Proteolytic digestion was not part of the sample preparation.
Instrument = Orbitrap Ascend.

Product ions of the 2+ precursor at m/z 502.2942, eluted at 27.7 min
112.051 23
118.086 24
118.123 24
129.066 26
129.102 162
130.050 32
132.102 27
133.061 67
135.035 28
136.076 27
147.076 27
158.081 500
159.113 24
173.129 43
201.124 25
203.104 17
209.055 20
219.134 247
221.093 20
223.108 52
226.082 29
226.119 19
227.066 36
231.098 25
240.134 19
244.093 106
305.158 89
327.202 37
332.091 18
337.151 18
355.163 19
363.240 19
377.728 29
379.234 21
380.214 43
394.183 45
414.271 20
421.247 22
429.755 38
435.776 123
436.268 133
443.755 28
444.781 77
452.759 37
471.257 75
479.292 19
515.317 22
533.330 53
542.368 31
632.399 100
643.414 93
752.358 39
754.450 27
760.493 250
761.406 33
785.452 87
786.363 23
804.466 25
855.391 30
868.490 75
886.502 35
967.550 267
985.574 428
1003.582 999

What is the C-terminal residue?
Valine, symbol V.

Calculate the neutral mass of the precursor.
1002.574 Da, the result of (m/z minus 1.00728) times 2.

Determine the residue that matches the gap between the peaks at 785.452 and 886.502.
It works out to 101.050, which fits threonine (T) (residue mass 101.048).

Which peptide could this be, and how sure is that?
  DQKVKSVTV	0.99

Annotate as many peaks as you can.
{"118.086": "y1", "201.124": "y2-H2O", "219.134": "y2", "226.082": "b2-H2O", "227.066": "b2-NH3", "244.093": "b2", "355.163": "b3-NH3", "414.271": "internal VKSV", "435.776": "y8-H2O^2", "436.268": "y8-NH3^2", "443.755": "b8^2", "444.781": "y8^2", "471.257": "b4", "515.317": "y5-H2O", "533.330": "y5", "632.399": "y6", "760.493": "y7", "785.452": "b7", "868.490": "b8-H2O", "886.502": "b8", "1003.582": "precursor"}